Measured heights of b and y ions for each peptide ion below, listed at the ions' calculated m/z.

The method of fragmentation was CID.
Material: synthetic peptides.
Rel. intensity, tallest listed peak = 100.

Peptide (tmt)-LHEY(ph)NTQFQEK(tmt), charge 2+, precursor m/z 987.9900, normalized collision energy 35
(343.254;46) b1
(376.276;85) y1
(480.313;49) b2
(483.718;2) b5^2
(505.318;38) y2
(598.271;7) b7^2
(609.356;56) b3
(633.377;50) y3
(671.805;5) b8^2
(735.834;3) b9^2
(748.337;2) y9^2
(780.445;100) y4
(800.356;13) b10^2
(816.866;94) y10^2
(852.385;25) b4
(908.504;80) y5
(966.428;95) b5
(1009.552;39) y6
(1067.476;15) b6
(1123.594;28) y7
(1195.535;44) b7
(1342.603;35) b8
(1366.624;62) y8
(1470.662;31) b9
(1495.667;20) y9
(1599.704;64) b10
(1632.726;49) y10

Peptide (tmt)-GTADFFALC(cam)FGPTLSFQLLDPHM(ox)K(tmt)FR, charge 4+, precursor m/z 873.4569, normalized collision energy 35
(459.276;2) b3
(530.800;26) y6^2
(574.303;6) b4
(588.313;8) y7^2
(626.348;4) y13^3
(644.855;3) y8^2
(679.445;1) y3
(692.382;34) y15^3
(701.397;8) y9^2
(711.389;13) y16^3
(721.372;24) b5
(760.412;28) y17^3
(765.427;3) y10^2
(813.755;23) y18^3
(826.481;2) y4
(838.961;19) y11^2
(851.450;17) y19^3
(868.440;1) b6
(882.477;18) y12^2
(924.152;2) y21^3
(939.019;2) y13^2
(939.477;43) b7
(963.540;2) y5
(973.175;2) y22^3
(989.543;4) y14^2
(1035.196;4) y24^3
(1038.069;100) y15^2
(1052.561;29) b8
(1057.213;2) b24^3
(1060.592;5) y6
(1066.580;99) y16^2
(1068.879;1) y25^3
(1106.236;9) b25^3
(1140.114;57) y17^2
(1212.592;11) b9
(1220.129;45) y18^2
(1276.671;10) y19^2
(1312.190;1) y20^2
(1359.661;6) b10
(1416.682;10) b11

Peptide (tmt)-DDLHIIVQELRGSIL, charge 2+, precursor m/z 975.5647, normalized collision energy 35
(345.197;17) b1
(458.267;4) y8^2
(460.224;49) b2
(545.341;7) y5
(564.343;1) y10^2
(573.308;19) b3
(582.335;3) b8^2
(620.885;2) y11^2
(646.856;6) b9^2
(658.425;25) y6
(689.414;1) y12^2
(703.398;2) b10^2
(710.367;40) b4
(745.956;3) y13^2
(781.449;14) b11^2
(787.467;11) y7
(803.470;3) y14^2
(809.959;18) b12^2
(823.451;39) b5
(853.475;42) b13^2
(910.017;100) b14^2
(915.526;20) y8
(936.535;30) b6
(1014.594;30) y9
(1035.604;15) b7
(1127.678;47) y10
(1163.662;9) b8
(1240.762;22) y11
(1292.705;11) b9
(1377.821;20) y12
(1405.789;2) b10
(1490.905;27) y13
(1605.932;10) y14

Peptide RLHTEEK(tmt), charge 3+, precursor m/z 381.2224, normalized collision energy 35
(135.600;2) b2^2
(188.642;3) y1^2
(204.129;8) b3^2
(253.163;3) y2^2
(254.653;29) b4^2
(270.192;7) b2
(317.684;5) y3^2
(319.174;90) b5^2
(368.208;48) y4^2
(376.276;91) y1
(407.251;64) b3
(436.737;8) y5^2
(493.279;5) y6^2
(505.318;100) y2
(508.299;10) b4
(634.361;19) y3
(637.342;4) b5
(735.409;5) y4

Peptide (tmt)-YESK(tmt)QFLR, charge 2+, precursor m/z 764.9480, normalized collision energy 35
(288.203;2) y2
(393.234;19) b1
(435.271;7) y3
(483.787;4) b4^2
(504.314;60) y6^2
(522.276;59) b2
(547.816;26) b5^2
(563.330;18) y4
(568.835;13) y7^2
(609.308;19) b3
(621.350;46) b6^2
(677.892;88) b7^2
(920.588;9) y5
(966.566;9) b4
(1007.620;54) y6
(1094.625;5) b5
(1136.662;33) y7
(1241.693;16) b6
(1354.777;100) b7

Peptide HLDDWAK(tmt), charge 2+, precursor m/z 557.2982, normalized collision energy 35
(251.150;46) b2
(366.177;9) b3
(376.276;41) y1
(432.227;1) y5^2
(447.313;45) y2
(481.204;37) b4
(488.769;3) y6^2
(633.392;52) y3
(667.283;22) b5
(738.321;15) b6
(748.419;29) y4
(863.446;100) y5
(976.530;16) y6

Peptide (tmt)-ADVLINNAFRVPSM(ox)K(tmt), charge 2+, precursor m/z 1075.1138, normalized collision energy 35
(376.276;36) y1
(416.234;29) b2
(515.303;23) b3
(523.311;1) y2
(590.839;1) y8^2
(610.343;5) y3
(628.387;31) b4
(647.861;2) y9^2
(672.385;6) b10^2
(704.882;5) y10^2
(707.396;39) y4
(721.919;4) b11^2
(741.471;23) b5
(761.424;2) y11^2
(770.446;7) b12^2
(806.464;10) y5
(813.962;1) b13^2
(817.966;6) y12^2
(855.514;24) b6
(867.500;100) y13^2
(887.480;14) b14^2
(925.014;12) y14^2
(962.565;17) y6
(969.557;18) b7
(1040.594;22) b8
(1109.634;12) y7
(1180.671;6) y8
(1187.662;20) b9
(1294.714;7) y9
(1343.763;19) b10
(1408.757;17) y10
(1442.832;41) b11
(1521.841;7) y11
(1539.885;2) b12
(1626.917;4) b13
(1634.925;7) y12
(1733.993;6) y13
(1773.952;10) b14

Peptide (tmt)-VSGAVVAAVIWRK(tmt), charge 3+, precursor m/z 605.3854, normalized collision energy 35
(188.642;2) y1^2
(329.239;11) b1
(376.276;80) y1
(416.271;9) b2
(465.808;4) y5^2
(473.292;11) b3
(501.327;7) y6^2
(532.377;11) y2
(536.845;11) y7^2
(544.329;20) b4
(586.379;87) y8^2
(635.914;11) y9^2
(643.398;26) b5
(671.432;11) y10^2
(699.943;20) y11^2
(718.456;11) y3
(719.940;22) b12^2
(742.466;15) b6
(743.459;100) y12^2
(813.503;7) b7
(831.540;61) y4
(884.540;13) b8
(930.609;7) y5
(983.609;7) b9
(1001.646;9) y6
(1072.683;9) y7
(1096.693;4) b10
(1171.751;4) y8